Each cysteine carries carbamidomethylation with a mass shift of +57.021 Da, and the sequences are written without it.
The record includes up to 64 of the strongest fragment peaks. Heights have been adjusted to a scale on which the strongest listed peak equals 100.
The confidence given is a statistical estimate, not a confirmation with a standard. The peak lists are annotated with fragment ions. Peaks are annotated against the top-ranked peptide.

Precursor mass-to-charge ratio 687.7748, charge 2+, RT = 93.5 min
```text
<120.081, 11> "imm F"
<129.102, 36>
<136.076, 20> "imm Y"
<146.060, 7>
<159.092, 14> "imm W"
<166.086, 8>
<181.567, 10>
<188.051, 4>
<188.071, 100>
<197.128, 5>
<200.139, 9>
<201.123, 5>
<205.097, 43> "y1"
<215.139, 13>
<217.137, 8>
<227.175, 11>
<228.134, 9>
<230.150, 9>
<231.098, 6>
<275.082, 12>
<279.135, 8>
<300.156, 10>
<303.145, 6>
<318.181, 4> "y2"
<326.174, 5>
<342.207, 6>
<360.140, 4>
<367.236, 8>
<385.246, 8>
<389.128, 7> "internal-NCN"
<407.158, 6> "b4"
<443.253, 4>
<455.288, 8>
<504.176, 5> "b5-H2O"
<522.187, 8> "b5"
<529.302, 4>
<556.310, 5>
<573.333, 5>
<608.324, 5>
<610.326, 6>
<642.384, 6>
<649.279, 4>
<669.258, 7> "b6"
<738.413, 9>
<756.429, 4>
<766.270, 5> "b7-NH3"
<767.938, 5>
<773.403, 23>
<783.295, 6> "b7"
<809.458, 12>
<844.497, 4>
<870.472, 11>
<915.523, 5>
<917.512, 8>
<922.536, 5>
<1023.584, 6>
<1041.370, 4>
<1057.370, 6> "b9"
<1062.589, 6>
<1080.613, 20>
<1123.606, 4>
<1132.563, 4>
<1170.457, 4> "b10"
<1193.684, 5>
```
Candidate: AGYDDFNCNIW - high, 99%
Modifications: only the fixed ones
Molecular formula: C61H79N15O20S
Monoisotopic mass: 1373.5347 Da
Intensity explained: 23%
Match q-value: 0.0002
From protein: Guanine nucleotide-binding protein G(I)/G(S)/G(T) subunit beta-2 (GNB2, P62879)
Protein positions: 287-297

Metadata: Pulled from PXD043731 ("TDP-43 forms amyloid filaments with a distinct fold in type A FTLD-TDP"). The specimen is from Homo sapiens. The peptides result from digestion with chymotrypsin. Acquired on Orbitrap Eclipse with HCD.